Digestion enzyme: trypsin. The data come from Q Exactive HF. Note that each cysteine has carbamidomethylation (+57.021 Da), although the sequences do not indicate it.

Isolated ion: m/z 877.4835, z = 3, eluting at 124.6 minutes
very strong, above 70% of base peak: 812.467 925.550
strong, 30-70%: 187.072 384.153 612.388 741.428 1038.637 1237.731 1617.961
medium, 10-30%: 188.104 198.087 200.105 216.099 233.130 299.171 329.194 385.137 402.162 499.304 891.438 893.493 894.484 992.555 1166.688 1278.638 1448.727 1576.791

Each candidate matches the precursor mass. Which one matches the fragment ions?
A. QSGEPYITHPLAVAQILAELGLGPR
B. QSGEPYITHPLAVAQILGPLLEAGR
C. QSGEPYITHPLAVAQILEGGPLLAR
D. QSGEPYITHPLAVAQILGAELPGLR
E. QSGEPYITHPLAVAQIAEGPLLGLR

Candidate A. Matched b and y ions by option: 12 for A, 8 for B, 8 for C, 8 for D and 7 for E.

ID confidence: almost certain, 99%
Marked peaks: y9+ at 925.550 | y8+ at 812.467 | b4-H2O+ at 384.153 | int GE at 187.072 | y10+ at 1038.637 | y16+ at 1617.961 | y6+ at 612.388 | y7+ at 741.428 | y12+ at 1237.731 | y3+ at 329.194 | b2+ at 216.099 | y5+ at 499.304 | a2+ at 188.104 | b4+ at 402.162 | y11+ at 1166.688 | int AQ at 200.105 | int VAQ at 299.171 | b2-H2O+ at 198.087 | b4-NH3+ at 385.137